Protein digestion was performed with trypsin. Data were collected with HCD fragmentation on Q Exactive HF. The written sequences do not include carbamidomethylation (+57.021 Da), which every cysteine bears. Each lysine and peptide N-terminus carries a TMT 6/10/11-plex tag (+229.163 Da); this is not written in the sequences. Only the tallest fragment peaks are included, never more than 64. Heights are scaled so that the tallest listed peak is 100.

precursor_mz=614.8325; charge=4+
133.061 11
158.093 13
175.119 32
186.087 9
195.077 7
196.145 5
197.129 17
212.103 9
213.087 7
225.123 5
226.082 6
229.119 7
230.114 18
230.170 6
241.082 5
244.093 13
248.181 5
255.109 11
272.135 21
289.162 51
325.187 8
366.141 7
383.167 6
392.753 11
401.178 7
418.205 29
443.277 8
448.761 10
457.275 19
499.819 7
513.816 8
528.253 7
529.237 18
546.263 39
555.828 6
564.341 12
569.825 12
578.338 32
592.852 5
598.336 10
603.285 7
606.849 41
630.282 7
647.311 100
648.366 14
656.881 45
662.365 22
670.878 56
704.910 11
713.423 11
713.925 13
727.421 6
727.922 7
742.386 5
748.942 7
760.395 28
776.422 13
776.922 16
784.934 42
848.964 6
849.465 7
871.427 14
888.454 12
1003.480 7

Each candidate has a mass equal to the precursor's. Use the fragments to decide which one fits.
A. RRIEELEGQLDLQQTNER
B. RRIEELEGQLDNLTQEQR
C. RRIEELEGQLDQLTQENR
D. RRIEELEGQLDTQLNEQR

RRIEELEGQLDQLTQENR, choice C.

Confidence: 99%
Ions assigned: 175.119 y1, 289.162 y2, 418.205 y3, 546.263 y4, 647.311 y5, 760.395 y6, 888.454 y7, 1003.480 y8, 392.753 b4²⁺, 457.275 b5²⁺, 513.816 b6²⁺, 578.338 b7²⁺, 606.849 b8²⁺, 670.878 b9²⁺, 727.421 b10²⁺, 784.934 b11²⁺, 848.964 b12²⁺, 158.093 y1-NH3, 272.135 y2-NH3, 401.178 y3-NH3, 528.253 y4-H2O, 529.237 y4-NH3, 630.282 y5-NH3, 742.386 y6-H2O, 871.427 y7-NH3, 448.761 b5-NH3²⁺, 569.825 b7-NH3²⁺, 598.336 b8-NH3²⁺, 662.365 b9-NH3²⁺, 776.422 b11-NH3²⁺, 186.087 int. GQ, 212.103 int. TQ-H2O, 229.119 int. LD, 230.114 int. TQ, 244.093 int. DQ, 230.170 tag ion, 727.922 b10²⁺ iso1, 776.922 b11-NH3²⁺ iso1, 849.465 b12²⁺ iso1